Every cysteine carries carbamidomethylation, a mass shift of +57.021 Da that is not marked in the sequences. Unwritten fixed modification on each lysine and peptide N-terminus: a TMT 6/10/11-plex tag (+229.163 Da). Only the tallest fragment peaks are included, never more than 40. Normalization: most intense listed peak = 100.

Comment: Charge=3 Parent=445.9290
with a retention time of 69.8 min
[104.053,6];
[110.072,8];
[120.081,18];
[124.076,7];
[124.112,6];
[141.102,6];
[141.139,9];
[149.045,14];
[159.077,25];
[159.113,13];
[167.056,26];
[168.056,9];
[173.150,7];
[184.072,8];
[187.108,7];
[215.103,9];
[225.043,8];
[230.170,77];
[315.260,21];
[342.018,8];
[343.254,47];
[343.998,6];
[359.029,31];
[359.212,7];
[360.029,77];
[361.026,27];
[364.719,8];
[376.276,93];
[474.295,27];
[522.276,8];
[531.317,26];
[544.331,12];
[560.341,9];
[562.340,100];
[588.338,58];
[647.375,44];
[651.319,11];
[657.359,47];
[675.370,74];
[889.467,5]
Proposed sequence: IMGGSVDAK
Reliability: 99%
Molecular formula: C52[13C]8H104N12[15N]2O17S
Calculated monoisotopic mass: 1334.7634 Da
Share of listed intensity explained: 67%
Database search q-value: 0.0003
Observed mass: 1334.765 Da
Residues whose order the peaks leave open: none
Peak identities: 104.05 imm. M | 159.11 internal SV-28 | 187.11 internal SV | 215.10 internal VD | 230.17 tag ion | 315.26 a1 | 343.25 b1 | 376.28 y1 | 474.30 b2 | 531.32 b3 | 544.33 y3-18 | 560.34 a4 | 562.34 y3 | 588.34 b4 | 647.38 a5 | 657.36 b5-18 | 675.37 b5 | 889.47 b7

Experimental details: Origin (species): Canis lupus familiaris. The sample: material: cerebrospinal fluid. Enzyme: trypsin. Data acquired on Q Exactive Plus.